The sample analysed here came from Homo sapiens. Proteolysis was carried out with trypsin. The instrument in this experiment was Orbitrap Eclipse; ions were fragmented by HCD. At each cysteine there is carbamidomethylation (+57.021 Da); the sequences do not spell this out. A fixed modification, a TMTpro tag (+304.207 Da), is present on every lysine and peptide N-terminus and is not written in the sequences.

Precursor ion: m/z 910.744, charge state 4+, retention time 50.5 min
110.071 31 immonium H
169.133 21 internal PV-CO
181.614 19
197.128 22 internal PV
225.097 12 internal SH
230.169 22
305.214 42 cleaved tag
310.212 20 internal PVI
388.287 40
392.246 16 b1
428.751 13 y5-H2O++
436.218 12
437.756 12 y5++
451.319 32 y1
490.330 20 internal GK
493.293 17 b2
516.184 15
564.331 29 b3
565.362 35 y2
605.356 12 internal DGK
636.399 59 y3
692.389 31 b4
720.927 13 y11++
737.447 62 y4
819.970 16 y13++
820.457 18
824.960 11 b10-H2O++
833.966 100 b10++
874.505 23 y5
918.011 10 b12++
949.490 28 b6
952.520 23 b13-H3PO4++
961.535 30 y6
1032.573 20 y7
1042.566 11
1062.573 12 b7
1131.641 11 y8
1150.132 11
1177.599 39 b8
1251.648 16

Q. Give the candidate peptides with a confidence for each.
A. STAQQELDGKPAS[+79.9663]PTPVIVASHTANK
Conf.: 95%

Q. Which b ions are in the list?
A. b1, b2, b3, b4, b6, b7, b8, b10 and b12.